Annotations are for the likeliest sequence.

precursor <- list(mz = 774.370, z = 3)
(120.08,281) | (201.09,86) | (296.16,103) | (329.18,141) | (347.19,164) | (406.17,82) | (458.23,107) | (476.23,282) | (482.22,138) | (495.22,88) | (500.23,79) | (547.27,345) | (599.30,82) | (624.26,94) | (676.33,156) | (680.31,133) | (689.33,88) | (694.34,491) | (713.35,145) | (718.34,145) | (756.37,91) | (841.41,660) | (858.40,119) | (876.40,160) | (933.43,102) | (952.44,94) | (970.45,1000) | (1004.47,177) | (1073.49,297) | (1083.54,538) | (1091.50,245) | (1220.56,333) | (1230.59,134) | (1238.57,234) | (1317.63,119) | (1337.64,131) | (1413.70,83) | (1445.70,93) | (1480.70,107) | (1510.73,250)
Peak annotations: 120.08 (imm F), 201.09 (b2), 296.16 (b3-H2O), 329.18 (y3-H2O), 347.19 (y3), 406.17 (internal NYGA), 458.23 (y4-H2O), 476.23 (y4), 482.22 (b5-H2O), 495.22 (internal EFFA), 500.23 (b5), 547.27 (y5), 599.30 (b6), 676.33 (y6-H2O), 694.34 (y6), 713.35 (b7), 841.41 (y7), 858.40 (b8-H2O), 876.40 (b8), 933.43 (b9), 952.44 (y8-H2O), 970.45 (y8), 1004.47 (b10), 1073.49 (b11-H2O), 1083.54 (y9), 1091.50 (b11), 1220.56 (b12-H2O), 1230.59 (y10), 1238.57 (b12), 1317.63 (y11), 1445.70 (y13), 1480.70 (b14)
Proposed peptides:
- EALGEVNYGASFIEFFAEEAK [99%]
Modified residues: none | Formula: C107H153N23O35 | Calculated monoisotopic mass: 2320.0899 Da | Explained intensity: 88% | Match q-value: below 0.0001 | Measured neutral mass: 2320.088 Da | Order not shown by the fragments: E1-A2, L3-E5, E19-K21

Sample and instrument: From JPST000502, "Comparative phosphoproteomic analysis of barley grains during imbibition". The sample: organism: Hordeum vulgare; strain: Golden Promise; material: embryo; extract: phosphopeptide enrichment (HAMMOC, titania). The peptides result from digestion with trypsin. Mass spectrometer: TripleTOF 5600.